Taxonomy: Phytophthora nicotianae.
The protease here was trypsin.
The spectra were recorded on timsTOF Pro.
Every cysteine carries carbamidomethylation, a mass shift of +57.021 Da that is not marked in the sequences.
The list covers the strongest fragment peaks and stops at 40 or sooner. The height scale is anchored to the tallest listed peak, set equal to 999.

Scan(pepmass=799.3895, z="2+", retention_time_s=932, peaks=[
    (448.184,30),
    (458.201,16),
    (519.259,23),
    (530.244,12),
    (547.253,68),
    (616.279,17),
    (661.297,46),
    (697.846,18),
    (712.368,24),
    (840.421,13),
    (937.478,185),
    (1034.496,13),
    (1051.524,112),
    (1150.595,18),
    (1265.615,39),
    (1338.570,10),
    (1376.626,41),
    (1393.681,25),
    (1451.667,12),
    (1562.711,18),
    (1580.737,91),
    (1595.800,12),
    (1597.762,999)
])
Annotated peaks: {"b4": 448.184, "a5": 519.259, "b5": 547.253, "b6": 661.297, "y6": 712.368, "y7": 840.421, "y8": 937.478, "y9-17": 1034.496, "y9": 1051.524, "y10": 1150.595, "y11": 1265.615, "b12": 1338.570, "y12": 1393.681, "b13": 1451.667, "p": 1597.762}
Interpretation: GFQDVNPQDEHALK, almost certain
Mods: none
Precursor mass error: +7.0 ppm
Measured neutral mass: 1596.764 Da
Order taken from the database: G1-F2, D9-A12